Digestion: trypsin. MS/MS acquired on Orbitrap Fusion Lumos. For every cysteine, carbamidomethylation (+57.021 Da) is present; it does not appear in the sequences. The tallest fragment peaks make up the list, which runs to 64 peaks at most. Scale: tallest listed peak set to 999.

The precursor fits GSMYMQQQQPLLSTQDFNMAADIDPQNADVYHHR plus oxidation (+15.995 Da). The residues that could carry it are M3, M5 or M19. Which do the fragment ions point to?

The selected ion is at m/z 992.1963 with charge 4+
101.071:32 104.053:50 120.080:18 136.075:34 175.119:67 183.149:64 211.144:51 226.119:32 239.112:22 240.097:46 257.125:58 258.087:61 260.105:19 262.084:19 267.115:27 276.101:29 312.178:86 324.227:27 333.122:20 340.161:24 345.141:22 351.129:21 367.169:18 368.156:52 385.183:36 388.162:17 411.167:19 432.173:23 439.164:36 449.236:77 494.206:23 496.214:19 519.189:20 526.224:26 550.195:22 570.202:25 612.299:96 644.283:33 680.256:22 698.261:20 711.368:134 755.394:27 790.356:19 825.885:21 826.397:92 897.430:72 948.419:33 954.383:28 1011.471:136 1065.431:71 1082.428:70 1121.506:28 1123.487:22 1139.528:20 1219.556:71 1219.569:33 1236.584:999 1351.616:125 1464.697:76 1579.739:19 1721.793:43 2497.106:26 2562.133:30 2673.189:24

The location is M19: GSMYMQQQQPLLSTQDFNM[+15.9949]AADIDPQNADVYHHR. M19 fits b5 at 570.202, b8 at 954.383 and b9 at 1082.428; the alternative, M5, fails to. The modification must be on M19, not on M3, to fit b3 at 276.101, b4 at 439.164 and b9 at 1082.428.

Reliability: 99%
Fragment matches: 101.07 immonium Q; 104.05 immonium M; 120.08 immonium F; 136.08 immonium Y; 175.12 y1; 183.15 int(PL-CO); 211.14 int(PL); 226.12 int(QP); 257.13 int(QQ); 258.09 b3-H2O; 260.11 int(MQ); 262.08 int(NM[+15.9949]); 276.10 b3; 312.18 y2; 324.23 int(PLL); 333.12 int(NM[+15.9949]A); 340.16 int(PQN); 345.14 int(TQD); 385.18 int(QQQ); 388.16 int(MQQ); 411.17 a4; 432.17 int(STQD); 439.16 b4; 449.24 y3; 526.22 int(PQNAD); 570.20 b5; 612.30 y4; 680.26 b6-H2O; 698.26 b6; 711.37 y5; 790.36 y13^2; 825.89 y14^2; 826.40 y6; 897.43 y7; 954.38 b8; 1011.47 y8; 1082.43 b9; 1139.53 y9; 1219.56 y10-NH3; 1236.58 y10; 1351.62 y11; 1464.70 y12; 1579.74 y13; 1721.79 b15; 2497.11 y22-CH4SO